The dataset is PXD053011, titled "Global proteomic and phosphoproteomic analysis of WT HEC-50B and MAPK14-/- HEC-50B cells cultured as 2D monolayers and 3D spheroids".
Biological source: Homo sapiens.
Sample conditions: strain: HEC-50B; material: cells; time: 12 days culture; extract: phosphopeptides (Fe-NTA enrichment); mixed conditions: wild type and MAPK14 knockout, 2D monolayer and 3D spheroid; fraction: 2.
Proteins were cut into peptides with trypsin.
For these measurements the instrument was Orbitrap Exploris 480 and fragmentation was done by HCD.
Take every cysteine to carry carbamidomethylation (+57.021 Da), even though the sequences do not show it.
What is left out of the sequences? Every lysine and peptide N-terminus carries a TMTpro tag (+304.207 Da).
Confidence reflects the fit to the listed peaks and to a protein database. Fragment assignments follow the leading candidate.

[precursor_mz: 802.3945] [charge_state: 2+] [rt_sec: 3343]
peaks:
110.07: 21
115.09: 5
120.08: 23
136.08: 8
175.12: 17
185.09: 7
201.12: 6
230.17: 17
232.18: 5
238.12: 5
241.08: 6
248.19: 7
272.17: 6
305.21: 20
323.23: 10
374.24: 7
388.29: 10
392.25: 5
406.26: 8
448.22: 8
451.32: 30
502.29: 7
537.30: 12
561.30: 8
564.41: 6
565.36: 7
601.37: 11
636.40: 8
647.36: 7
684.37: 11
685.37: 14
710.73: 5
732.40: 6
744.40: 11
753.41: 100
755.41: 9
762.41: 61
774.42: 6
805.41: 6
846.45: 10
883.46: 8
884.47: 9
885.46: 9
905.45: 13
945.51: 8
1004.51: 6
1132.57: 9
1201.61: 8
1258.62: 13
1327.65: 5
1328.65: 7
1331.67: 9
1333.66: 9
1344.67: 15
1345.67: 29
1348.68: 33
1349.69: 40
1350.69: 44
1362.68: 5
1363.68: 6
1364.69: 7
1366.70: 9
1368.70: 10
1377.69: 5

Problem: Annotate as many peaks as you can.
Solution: 175.12 [y1] | 305.21 [intact tag] | 448.22 [y4] | 502.29 [b2-H3PO4] | 561.30 [y5] | 601.37 [b3-H3PO4] | 732.40 [b4-H3PO4] | 753.41 [precursor-H3PO4²⁺] | 774.42 [y7] | 846.45 [b5-H3PO4] | 905.45 [y8] | 945.51 [b6-H3PO4] | 1004.51 [y9] | 1132.57 [y10]

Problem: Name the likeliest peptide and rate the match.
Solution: S[+79.9663]QVMNVIGSER, 99%

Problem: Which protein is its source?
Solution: Dedicator of cytokinesis protein 1 (DOCK1, Q14185), residues 1743 to 1753.

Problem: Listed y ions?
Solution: y1, y4, y5, y7, y8, y9 and y10.